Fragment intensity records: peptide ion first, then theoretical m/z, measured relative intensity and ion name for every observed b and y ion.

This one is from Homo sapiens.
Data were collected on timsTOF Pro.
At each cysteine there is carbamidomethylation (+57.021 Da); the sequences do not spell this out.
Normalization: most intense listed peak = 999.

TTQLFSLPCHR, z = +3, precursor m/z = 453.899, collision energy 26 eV
385.192 999 y6(2+)
458.727 645 y7(2+)
472.209 393 y3
569.261 494 y4
682.345 730 y5
769.377 365 y6
916.446 270 y7
1029.530 123 y8

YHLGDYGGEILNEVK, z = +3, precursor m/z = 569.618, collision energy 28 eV
246.181 371 y2
301.130 659 b2
375.166 613 b6(2+)
375.224 689 y3
403.677 787 b7(2+)
414.214 568 b3
471.235 439 b4
489.267 999 y4
496.709 553 b9(2+)
586.262 863 b5
602.351 931 y5
609.793 166 b11(2+)
715.435 719 y6
731.336 613 b13(2+)
749.325 348 b6
780.870 810 b14(2+)
806.347 620 b7
844.477 272 y7
863.368 613 b8
901.499 462 y8
958.520 136 y9
992.411 431 b9
1105.495 696 b10

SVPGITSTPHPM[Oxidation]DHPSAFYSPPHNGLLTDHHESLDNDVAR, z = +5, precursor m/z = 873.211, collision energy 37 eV
574.294 504 y5
578.273 999 y10(2+)
646.803 585 y11(2+)
689.321 522 y6
704.316 585 y12(2+)
754.840 999 y13(2+)
802.405 441 y7
864.904 864 b17(2+)
889.437 828 y8
953.456 756 y17(2+)
1018.480 846 y9
1021.986 531 y18(2+)
1070.512 612 y19(2+)
1119.038 522 y20(2+)
1292.598 405 y11

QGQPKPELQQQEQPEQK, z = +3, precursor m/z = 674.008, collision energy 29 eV
275.171 999 y2
501.267 965 y4
507.746 931 y8(2+)
758.368 512 y6
765.389 273 b7
853.939 598 y14(2+)
886.427 256 y7
1006.532 85 b9

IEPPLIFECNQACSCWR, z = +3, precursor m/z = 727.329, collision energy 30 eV
243.134 409 b2
361.198 381 y2
384.649 684 y5(2+)
521.229 453 y3
541.219 546 y8(2+)
550.324 486 b5
608.261 409 y4
621.234 640 y9(2+)
663.408 872 b6
685.755 265 y10(2+)
759.290 999 y11(2+)
768.292 315 y5
810.476 353 b7
839.329 453 y6
939.519 342 b8
967.387 359 y7
969.426 729 y15(2+)
1081.430 270 y8
1241.461 66 y9

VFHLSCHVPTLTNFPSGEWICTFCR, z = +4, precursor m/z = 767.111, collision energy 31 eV
335.150 314 y2
372.152 370 y5(2+)
384.203 284 b3
428.694 461 y6(2+)
441.208 578 b7(2+)
482.218 46 y3
583.266 411 y4
584.319 482 b5
696.858 269 b12(2+)
706.808 406 y11(2+)
743.296 999 y5
744.350 360 b6
753.880 213 b13(2+)
827.414 771 b14(2+)
856.380 446 y6
881.409 325 b7
947.967 299 b17(2+)
980.477 177 b8
1012.488 542 b18(2+)
1042.460 96 y7
1105.528 482 b19(2+)
1315.556 203 y10

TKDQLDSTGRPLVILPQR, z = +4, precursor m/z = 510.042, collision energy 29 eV
237.121 337 b4(2+)
400.230 999 y3
473.235 305 b4
513.314 487 y4
551.778 216 b10(2+)
574.867 315 y10(2+)
586.320 153 b5
600.304 407 b11(2+)
625.391 226 y11(2+)
626.398 226 y5
656.846 277 b12(2+)
668.907 169 y12(2+)
701.346 146 b6
706.381 379 b13(2+)
725.467 197 y6
726.420 407 y13(2+)
762.923 360 b14(2+)
788.378 70 b7
819.465 188 b15(2+)
838.551 159 y7
935.604 210 y8

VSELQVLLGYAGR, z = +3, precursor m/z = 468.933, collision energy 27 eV
316.150 626 b3
466.241 508 y4
523.262 999 y5
557.293 466 b5
636.346 948 y6
656.361 372 b6
749.430 669 y7
769.445 711 b7
848.499 423 y8
939.551 381 b9
976.557 220 y9

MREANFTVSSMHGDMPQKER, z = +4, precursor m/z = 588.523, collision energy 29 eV
488.229 490 b4
560.315 377 y4
602.271 622 b5
614.782 754 y10(2+)
657.368 283 y5
658.298 933 y11(2+)
701.814 999 y12(2+)
749.340 537 b6
788.408 537 y6
801.872 631 y14(2+)
850.388 659 b7
903.435 575 y7
949.456 613 b8
960.457 452 y8

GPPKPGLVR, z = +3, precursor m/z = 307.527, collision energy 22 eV
387.271 666 y3
444.293 999 y4
477.282 361 b5
541.346 624 y5
669.441 513 y6
766.493 347 y7

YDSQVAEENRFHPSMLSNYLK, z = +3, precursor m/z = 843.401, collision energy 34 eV
260.197 722 y2
279.098 561 b2
366.130 476 b3
494.188 353 b4
526.776 553 y9(2+)
537.303 592 y4
593.257 807 b5
624.335 184 y5
664.294 522 b6
737.419 546 y6
738.829 669 b12(2+)
868.433 484 y14(2+)
868.460 546 y7
932.954 745 y15(2+)
955.492 469 y8
968.473 953 y16(2+)
996.449 999 b17(2+)
1018.007 484 y17(2+)
1052.544 799 y9
1189.603 269 y10